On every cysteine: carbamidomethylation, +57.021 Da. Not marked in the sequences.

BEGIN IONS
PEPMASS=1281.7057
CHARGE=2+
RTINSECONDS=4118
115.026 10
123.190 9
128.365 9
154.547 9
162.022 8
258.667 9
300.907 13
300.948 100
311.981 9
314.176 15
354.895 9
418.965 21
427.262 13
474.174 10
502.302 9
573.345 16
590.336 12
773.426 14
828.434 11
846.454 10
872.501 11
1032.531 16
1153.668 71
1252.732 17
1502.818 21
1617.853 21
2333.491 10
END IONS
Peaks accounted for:
* 502.302 = y4
* 573.345 = y5
* 773.426 = y7
* 872.501 = y8
* 1153.668 = y11
* 1252.732 = y12
* 1502.818 = y14
* 1617.853 = y15
* 314.176 = b3
* 427.262 = b4
* 590.336 = b5
* 846.454 = b8
* 828.434 = b8-H2O
Assignment: EIALYGQAVDSYVPAIVAEALQNK
Confidence: 90%
Species: Brochothrix thermosphacta

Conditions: Recorded for this sample: material: bacterial cells; medium: meat simulation medium; time: exponential growth phase. Protease: trypsin. The fragmentation method was HCD, and the measurements were made on Q Exactive HF-X.